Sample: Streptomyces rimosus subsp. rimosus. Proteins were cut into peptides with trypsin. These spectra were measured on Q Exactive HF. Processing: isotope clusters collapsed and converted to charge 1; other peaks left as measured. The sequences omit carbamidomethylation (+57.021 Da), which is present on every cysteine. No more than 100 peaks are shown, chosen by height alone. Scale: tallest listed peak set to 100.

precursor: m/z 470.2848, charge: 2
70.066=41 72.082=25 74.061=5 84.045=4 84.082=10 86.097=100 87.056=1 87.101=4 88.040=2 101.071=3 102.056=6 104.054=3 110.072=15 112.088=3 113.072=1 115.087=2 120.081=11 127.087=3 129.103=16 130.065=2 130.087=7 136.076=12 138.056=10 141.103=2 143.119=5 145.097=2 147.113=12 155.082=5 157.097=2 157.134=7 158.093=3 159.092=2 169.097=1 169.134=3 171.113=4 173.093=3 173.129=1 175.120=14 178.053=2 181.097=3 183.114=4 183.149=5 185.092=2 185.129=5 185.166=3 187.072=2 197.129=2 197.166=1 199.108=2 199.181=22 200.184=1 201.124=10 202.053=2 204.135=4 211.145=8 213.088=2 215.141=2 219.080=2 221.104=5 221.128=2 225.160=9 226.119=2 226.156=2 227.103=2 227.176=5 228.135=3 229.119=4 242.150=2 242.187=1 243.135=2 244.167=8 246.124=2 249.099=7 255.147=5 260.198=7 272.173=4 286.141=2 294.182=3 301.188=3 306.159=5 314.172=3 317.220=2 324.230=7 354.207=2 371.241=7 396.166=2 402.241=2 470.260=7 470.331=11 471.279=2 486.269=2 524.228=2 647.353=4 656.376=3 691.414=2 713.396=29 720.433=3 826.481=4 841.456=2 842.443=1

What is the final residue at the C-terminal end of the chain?
Arginine, i.e. R.

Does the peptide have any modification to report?
No, none to report.

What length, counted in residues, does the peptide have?
The peptide has 9 residues.

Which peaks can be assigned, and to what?
175.120 is y1 +R; 272.173 is y2 +P; 371.241 is y3 +V; 486.269 is y4 +D; 656.376 is y6 +GL; 713.396 is y7 +G; 826.481 is y8 +L; 227.176 is b2 +LL; 158.093 is y1-NH3; 255.147 is y2-NH3; 199.181 is a2; 143.119 is internal LG-CO; 169.134 is internal VP-CO; 171.113 is internal LG; 197.129 is internal VP; 201.124 is internal LD-CO; 228.135 is internal LGG; 229.119 is internal LD; 286.141 is internal GLD; 70.066 is immonium P; 72.082 is immonium V; 86.097 is immonium L/I; 88.040 is immonium D; 112.088 is immonium R-NH3; 87.101 is immonium L/I+i; 200.184 is a2+i

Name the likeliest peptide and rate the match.
LLGGLDVPR - 99%